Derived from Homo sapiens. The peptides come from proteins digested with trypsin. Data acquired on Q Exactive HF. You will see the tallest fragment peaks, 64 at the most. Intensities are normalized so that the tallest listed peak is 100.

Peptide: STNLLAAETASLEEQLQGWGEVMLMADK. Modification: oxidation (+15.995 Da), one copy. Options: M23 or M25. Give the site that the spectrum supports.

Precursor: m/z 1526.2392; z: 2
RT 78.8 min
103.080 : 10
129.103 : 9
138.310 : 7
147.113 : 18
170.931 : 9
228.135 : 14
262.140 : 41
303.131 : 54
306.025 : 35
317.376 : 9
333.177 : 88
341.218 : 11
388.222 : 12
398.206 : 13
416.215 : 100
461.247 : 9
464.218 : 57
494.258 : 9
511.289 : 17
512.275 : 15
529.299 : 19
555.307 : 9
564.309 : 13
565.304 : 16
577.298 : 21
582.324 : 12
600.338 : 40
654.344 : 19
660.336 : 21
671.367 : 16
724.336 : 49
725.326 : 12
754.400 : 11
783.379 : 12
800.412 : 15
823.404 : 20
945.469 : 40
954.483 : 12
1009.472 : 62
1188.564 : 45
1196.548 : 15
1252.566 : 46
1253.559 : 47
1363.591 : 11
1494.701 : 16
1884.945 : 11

The modified residue is M23: STNLLAAETASLEEQLQGWGEVM(ox)LMADK. Localization to M23 is in line with y4 at 464.218 and y5 at 577.298; localization to M25 is not.

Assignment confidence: confident
Labelled peaks: 129.103 y1-H2O; 147.113 y1; 228.135 int NL; 262.140 y2; 303.131 b3; 333.177 y3; 341.218 int NLL; 388.222 a4; 398.206 b4-H2O; 416.215 b4; 464.218 y4; 511.289 b5-H2O; 512.275 b5-NH3; 529.299 b5; 577.298 y5; 582.324 b6-H2O; 600.338 b6; 654.344 b7-NH3; 660.336 y6-CH4SO; 671.367 b7; 724.336 y6; 783.379 b8-NH3; 800.412 b8; 823.404 y7; 945.469 y9-CH4SO; 954.483 b10-H2O; 1009.472 y9; 1252.566 y11; 1253.559 y23-NH3++; 1363.591 y12-NH3